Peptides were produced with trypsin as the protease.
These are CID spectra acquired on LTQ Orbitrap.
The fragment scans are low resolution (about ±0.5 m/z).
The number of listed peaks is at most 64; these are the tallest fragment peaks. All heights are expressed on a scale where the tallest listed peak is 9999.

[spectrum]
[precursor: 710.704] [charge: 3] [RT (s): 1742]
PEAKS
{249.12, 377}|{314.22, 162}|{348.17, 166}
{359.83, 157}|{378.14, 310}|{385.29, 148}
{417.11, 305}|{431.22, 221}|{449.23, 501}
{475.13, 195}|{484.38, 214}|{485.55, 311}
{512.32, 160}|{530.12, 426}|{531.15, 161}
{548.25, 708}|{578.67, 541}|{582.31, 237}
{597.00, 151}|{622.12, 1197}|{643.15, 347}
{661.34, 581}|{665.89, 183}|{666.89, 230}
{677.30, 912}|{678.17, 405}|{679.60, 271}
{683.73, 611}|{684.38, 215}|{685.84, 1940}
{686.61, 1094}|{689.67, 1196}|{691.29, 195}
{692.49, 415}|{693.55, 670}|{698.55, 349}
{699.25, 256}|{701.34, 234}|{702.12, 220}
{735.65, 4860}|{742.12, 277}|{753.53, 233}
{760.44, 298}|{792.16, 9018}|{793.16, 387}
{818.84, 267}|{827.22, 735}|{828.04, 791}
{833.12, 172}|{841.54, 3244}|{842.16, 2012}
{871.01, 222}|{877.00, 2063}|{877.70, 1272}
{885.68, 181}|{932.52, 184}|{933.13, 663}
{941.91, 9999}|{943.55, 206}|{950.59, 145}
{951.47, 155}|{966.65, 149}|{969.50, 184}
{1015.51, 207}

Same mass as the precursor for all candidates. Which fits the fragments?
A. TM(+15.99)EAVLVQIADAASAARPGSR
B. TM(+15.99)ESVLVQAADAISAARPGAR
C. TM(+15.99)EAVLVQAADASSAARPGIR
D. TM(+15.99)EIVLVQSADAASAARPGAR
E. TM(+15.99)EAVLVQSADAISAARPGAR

TM(+15.99)EAVLVQSADAISAARPGAR (E). Looking at matched b and y ions, we get 17 for A, 13 for B, 15 for C, 7 for D and 19 for E.

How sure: high, 99%
Annotated peaks:
- b2, 249.12
- b3, 378.14
- b4-H2O, 431.22
- b4, 449.23
- y10++, 485.55
- b5, 548.25
- y13++, 622.12
- b6, 661.34
- y14++, 685.84
- y7, 698.55
- y15++, 735.65
- b7, 760.44
- y16++, 792.16
- y17++, 841.54
- y18++, 877.00
- y19++, 941.91